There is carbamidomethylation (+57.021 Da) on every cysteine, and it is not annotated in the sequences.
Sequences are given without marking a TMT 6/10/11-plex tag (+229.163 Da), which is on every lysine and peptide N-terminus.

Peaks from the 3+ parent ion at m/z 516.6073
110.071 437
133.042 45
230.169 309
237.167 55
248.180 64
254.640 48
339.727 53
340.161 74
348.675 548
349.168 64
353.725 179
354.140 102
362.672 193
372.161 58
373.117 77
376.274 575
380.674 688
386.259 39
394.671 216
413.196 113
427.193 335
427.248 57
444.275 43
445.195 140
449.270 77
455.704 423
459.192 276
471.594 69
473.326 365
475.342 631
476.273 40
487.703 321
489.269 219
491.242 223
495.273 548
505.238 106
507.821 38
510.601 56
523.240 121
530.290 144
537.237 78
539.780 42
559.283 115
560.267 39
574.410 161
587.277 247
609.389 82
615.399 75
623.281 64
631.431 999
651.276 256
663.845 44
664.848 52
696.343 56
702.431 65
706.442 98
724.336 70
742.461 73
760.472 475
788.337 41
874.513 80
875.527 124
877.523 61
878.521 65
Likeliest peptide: M(+15.99)NCHEGVVK
Confidence in the match: 0.99
Lower-ranked matches: none close
Theoretical neutral mass: 1546.8002 Da
Precursor mass error: -0.1 ppm
Bond coverage: 7 of 8
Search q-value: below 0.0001
From protein: Ribonuclease 4 (RNASE4, A0ABI7XWQ2)
Protein positions: 95-103
Protein's organism: Felis catus
Precursor neutral mass: 1546.800 Da
Order taken from the database: M1-N2
Fragment annotation: Imm-H 110.071, Imm-C(cam) 133.042, cleaved tag 230.169, y1 376.274, b4++ 394.671, b2-CH4SO 427.248, y6++ 449.270, b5++ 459.192, y2 475.342, b6++ 487.703, b2 491.242, prec-CH4SO+++ 495.273, prec-H2O+++ 510.601, b7++ 537.237, y3 574.410, b3-CH4SO 587.277, a3 623.281, y4 631.431, b3 651.276, b4-CH4SO 724.336, y5-H2O 742.461, y5 760.472, b4 788.337

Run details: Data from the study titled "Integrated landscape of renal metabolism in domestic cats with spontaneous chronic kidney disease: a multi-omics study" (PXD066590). Species: Felis catus. Sample details: material: kidney cortex. Digestion enzyme: trypsin. Instrument | Orbitrap Fusion Lumos.